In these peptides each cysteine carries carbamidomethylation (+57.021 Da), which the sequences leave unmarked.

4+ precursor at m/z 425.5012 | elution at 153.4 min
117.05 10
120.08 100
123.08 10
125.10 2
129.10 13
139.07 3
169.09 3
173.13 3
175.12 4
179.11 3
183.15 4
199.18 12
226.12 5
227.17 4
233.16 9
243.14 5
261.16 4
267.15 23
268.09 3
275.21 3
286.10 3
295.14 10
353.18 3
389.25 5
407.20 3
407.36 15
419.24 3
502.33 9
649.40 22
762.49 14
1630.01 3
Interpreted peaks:
| m/z | ion |
|---|---|
| 120.08 | immonium F |
| 267.15 | a2 |
| 649.40 | y5 |
| 762.49 | y6 |
| 129.10 | y1-H2O |
| 199.18 | II-CO internal |
| 295.14 | b2 |
| 233.16 | FI-CO internal |
| 502.33 | y4 |
| 243.14 | NK internal |
| 389.25 | y3 |
| 227.17 | II internal |
| 261.16 | FI internal |
| 275.21 | y2 |
Proposed sequence: FFIDTSIILFLNKK (90%)
Elemental formula: C84H131N17O20 | Calculated monoisotopic mass: 1697.9756 Da | Precursor mass error: +0.0 ppm | Intensity explained: 75% | Backbone bonds with an ion: 6 of 13 | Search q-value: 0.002 | From protein: Guanine nucleotide-binding protein G(o) subunit alpha (Gnao1, P18872) | Residues: 259-272 | Taxon: Mus musculus | Precursor neutral mass: 1697.976 Da | Residues the ladder does not order: I3-I8

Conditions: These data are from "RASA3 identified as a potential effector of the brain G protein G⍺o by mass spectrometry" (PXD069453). organism=Mus musculus. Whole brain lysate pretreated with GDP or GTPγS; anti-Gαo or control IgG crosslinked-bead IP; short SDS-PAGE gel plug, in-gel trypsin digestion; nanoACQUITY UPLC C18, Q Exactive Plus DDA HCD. Recorded for this sample: material: whole brain lysate immunoprecipitate; treatment: anti-Gαo IP, GTPγS; dose: 100 µM nucleotide; extract: gel plug in-gel tryptic digest. Proteolytic enzyme: trypsin. Data were collected on Q Exactive Plus.